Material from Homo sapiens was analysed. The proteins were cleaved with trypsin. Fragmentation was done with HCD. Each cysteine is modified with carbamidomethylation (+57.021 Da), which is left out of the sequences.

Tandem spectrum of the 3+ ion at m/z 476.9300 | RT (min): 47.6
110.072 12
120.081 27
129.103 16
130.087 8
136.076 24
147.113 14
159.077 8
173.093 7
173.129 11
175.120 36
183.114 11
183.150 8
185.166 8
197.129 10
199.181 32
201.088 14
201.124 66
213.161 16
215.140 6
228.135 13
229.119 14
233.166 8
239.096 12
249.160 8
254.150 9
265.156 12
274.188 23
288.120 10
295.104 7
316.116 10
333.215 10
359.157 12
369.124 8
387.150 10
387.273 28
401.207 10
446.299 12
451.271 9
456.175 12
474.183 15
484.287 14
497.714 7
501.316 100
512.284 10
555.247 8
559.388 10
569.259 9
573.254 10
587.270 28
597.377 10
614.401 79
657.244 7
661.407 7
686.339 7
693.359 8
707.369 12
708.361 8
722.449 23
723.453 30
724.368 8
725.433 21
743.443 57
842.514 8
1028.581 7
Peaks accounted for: 175.120 -> y1 | 274.188 -> y2 | 387.273 -> y3 | 501.316 -> y4 | 614.401 -> y5 | 743.443 -> y6 | 842.514 -> y7 | 1028.581 -> y9 | 201.124 -> b2 | 401.207 -> b4 | 587.270 -> b6 | 686.339 -> b7 | 484.287 -> y4-NH3 | 597.377 -> y5-NH3 | 725.433 -> y6-H2O | 183.114 -> b2-H2O | 254.150 -> b3-H2O | 569.259 -> b6-H2O | 173.129 -> a2 | 159.077 -> internal SA | 173.093 -> internal AE-CO | 185.166 -> internal LV-CO | 201.088 -> internal AE | 213.161 -> internal LV | 228.135 -> internal LN | 229.119 -> internal VE | 288.120 -> internal SAE | 316.116 -> internal EAD | 359.157 -> internal SAEA | 387.150 -> internal AEAD
Matches:
#1 ISAEADVELNLVR (0.99)
Modifications: none | Error: +4.3 ppm | Matched intensity: 61% | Cleavages seen: 9 of 12 | Organism: Homo sapiens | Observed mass: 1427.768 Da | Order not fixed by the main ion series: I1-S2, A3-E4, A5-D6